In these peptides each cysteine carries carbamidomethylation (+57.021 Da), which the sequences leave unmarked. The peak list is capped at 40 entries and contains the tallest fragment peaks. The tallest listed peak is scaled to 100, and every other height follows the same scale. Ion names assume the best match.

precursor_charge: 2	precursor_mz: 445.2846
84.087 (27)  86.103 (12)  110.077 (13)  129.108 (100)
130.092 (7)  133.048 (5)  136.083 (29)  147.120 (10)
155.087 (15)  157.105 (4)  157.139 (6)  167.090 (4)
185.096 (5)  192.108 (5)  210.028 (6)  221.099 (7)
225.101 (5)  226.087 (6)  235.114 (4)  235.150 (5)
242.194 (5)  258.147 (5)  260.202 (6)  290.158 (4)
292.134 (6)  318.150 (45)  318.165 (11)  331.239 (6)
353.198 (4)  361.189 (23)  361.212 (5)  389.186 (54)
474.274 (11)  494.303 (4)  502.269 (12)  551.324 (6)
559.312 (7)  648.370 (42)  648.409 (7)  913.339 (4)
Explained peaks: 260.202 (y2+ +IK) | 331.239 (y3+ +A) | 494.303 (y4+ +Y) | 551.324 (y5+ +G) | 648.370 (y6+ +P) | 242.194 (b2+ +LK)
Candidates:
  LKPGYAIK (prob. 0.90)
Modified residues: none
Molecular formula: C43H72N10O10
Mass error: +12.8 ppm
Intensity explained: 13%
Bonds covered: 5 of 7
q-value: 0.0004
From protein: Small ribosomal subunit protein bS1 (rpsA, P56008)
Position in protein: 286-293
Residues the ladder does not order: L1-K2, I7-K8

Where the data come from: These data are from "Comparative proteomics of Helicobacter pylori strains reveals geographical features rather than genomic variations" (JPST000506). Digestion of the proteins employed trypsin.